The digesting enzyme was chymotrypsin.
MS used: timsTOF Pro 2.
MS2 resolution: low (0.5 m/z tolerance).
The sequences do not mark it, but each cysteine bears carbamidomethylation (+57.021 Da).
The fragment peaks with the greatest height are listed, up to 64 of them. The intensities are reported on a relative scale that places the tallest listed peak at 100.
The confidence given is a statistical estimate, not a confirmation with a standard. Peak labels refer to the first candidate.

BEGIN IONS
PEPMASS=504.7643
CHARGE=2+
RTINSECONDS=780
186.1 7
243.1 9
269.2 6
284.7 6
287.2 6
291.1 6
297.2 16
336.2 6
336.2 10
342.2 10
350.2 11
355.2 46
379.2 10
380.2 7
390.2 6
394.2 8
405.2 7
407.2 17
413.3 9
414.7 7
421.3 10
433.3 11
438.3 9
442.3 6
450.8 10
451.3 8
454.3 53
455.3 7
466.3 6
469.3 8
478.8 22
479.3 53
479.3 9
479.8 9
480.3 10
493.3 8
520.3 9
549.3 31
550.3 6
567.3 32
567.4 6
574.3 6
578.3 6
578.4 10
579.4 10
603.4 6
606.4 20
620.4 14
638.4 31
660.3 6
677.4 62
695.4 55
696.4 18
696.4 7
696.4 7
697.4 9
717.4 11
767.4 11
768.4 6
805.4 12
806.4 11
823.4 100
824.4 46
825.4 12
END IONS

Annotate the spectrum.
186.1 = b2 | 243.1 = b3 | 297.2 = b4-NH3 | 355.2 = y3 | 442.3 = b6 | 454.3 = y4 | 455.3 = y4 13C | 567.3 = y5 | 638.4 = y6 | 695.4 = y7 | 696.4 = y7 13C | 823.4 = y9 | 824.4 = y9 13C

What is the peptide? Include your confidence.
GQGAGALVHAQ
Estimated probability: 99%

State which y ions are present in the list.
y3, y4, y5, y6, y7 and y9.